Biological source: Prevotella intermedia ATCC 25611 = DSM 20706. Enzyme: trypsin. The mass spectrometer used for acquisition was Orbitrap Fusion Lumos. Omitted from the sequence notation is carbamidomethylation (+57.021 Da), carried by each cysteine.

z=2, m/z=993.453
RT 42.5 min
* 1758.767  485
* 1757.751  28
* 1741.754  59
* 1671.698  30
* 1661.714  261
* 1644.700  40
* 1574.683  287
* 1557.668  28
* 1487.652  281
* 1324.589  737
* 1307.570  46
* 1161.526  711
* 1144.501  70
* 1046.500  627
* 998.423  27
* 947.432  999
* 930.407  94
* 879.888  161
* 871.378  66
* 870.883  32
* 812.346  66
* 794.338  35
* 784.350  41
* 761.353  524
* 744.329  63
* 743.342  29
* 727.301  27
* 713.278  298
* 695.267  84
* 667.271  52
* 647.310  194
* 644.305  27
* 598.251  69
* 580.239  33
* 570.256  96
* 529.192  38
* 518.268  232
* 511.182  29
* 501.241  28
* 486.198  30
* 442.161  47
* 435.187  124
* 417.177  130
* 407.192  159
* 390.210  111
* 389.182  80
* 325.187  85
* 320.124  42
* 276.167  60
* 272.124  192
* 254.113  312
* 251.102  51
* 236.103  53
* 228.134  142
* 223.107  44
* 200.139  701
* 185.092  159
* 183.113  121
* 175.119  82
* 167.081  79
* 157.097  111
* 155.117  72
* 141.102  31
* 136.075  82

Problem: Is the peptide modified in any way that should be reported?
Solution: No, none.

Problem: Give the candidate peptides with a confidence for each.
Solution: NLPSSYYDVWNEQNTR
How sure: almost certain

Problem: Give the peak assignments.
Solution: immonium Y at 136.075, int(PS-CO) at 157.097, int(PS-H2O) at 167.081, y1 at 175.119, int(PS) at 185.092, a2 at 200.139, int(SY-CO) at 223.107, b2 at 228.134, int(SY) at 251.102, int(PSS-H2O) at 254.113, int(PSS) at 272.124, y2 at 276.167, b3 at 325.187, y3 at 390.210, int(PSSY) at 435.187, int(YYD) at 442.161, y4-NH3 at 501.241, y4 at 518.268, int(SYYD) at 529.192, int(PSSYY) at 598.251, b6-H2O at 644.305, y5 at 647.310, int(PSSYYD) at 713.278, y6-H2O at 743.342, y11^2 at 744.329, y6 at 761.353, y14-H2O^2 at 870.883, y14-NH3^2 at 871.378, y14^2 at 879.888, y7-NH3 at 930.407, y7 at 947.432, y8 at 1046.500, y9-NH3 at 1144.501, y9 at 1161.526, y10-NH3 at 1307.570, y10 at 1324.589, y11 at 1487.652, y12-NH3 at 1557.668, y12 at 1574.683, y13-NH3 at 1644.700, y13 at 1661.714, y14-NH3 at 1741.754, y14 at 1758.767